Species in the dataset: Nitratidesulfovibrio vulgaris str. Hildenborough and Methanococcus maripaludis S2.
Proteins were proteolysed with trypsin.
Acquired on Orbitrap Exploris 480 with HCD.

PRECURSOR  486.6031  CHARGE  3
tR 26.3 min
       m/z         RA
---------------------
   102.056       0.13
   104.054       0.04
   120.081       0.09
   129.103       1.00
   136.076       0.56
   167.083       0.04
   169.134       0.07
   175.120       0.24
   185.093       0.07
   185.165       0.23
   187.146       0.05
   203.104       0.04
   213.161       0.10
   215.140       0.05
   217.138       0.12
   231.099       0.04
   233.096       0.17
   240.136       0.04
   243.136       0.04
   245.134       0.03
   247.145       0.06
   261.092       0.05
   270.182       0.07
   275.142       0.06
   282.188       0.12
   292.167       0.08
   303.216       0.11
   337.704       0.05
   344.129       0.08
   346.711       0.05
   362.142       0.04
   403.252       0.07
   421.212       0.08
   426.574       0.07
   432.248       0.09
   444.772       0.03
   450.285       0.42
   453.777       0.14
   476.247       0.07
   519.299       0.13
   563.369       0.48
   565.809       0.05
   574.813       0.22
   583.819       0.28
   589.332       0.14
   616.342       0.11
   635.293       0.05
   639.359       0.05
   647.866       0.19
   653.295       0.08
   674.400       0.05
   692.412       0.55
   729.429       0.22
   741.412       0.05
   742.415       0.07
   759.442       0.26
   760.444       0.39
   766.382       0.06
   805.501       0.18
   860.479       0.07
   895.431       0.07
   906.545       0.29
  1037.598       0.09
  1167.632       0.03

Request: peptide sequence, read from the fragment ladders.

Converting the precursor at m/z 486.6031 (3+) to neutral mass gives 1456.787 Da.

Start at 19.018 (water plus a proton) and follow the y series from the C-terminus:
y1 175.120: +156.102 = R
y2 303.216: +128.096 = K
y3 450.285: +147.069 = F
y4 563.369: +113.084 = L/I
y5 692.412: +129.043 = E
y6 805.501: +113.089 = L/I
y7 906.545: +101.044 = T
MH+ exceeds the last y ion by 551.25, corresponding to a gap that this step does not resolve

b series, reading in from the N-terminus, initial value a proton (1.007):
b2 292.167: +291.160 = a gap, perhaps K + Y
b3 421.212: +129.045 = E
b5 653.295: +232.083 = a gap, perhaps M + T
b6 766.382: +113.087 = L/I
b7 895.431: +129.049 = E

Given the precursor mass, the b ion at 421.212 and the y ion at 906.545 break bonds that are 131.05 apart: M

These steps get as far as <291.160>EMTLELFKR, leaving the gaps open. Mass does not tell L from I, so L stands for either.

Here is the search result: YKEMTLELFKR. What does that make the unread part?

The gap of 291.160 is YK, calculated 291.158.
Its calculated mass is 1456.775 Da, and the precursor gives 1456.787.

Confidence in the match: 99%
Assignments: 175.120 is y1 +R, 303.216 is y2 +K, 450.285 is y3 +F, 563.369 is y4 +L, 282.188 is y4++, 692.412 is y5 +E, 346.711 is y5++, 805.501 is y6 +L, 403.252 is y6++, 906.545 is y7 +T, 453.777 is y7++, 519.299 is y8++ +M, 583.819 is y9++ +E, 647.866 is y10++ +K, 432.248 is y10+++, 292.167 is b2 +YK, 421.212 is b3 +E, 653.295 is b5 +MT, 766.382 is b6 +L, 895.431 is b7 +E, 674.400 is y5-H2O, 337.704 is y5-H2O++, 444.772 is y7-H2O++, 574.813 is y9-H2O++, 639.359 is y10-NH3++, 275.142 is b2-NH3, 635.293 is b5-H2O, 187.146 is int TL-CO, 215.140 is int TL, 233.096 is int MT, 243.136 is int LE, 261.092 is int EM, 344.129 is int EMT-H2O, 362.142 is int EMT, 102.056 is immonium E, 104.054 is immonium M, 120.081 is immonium F, 136.076 is immonium Y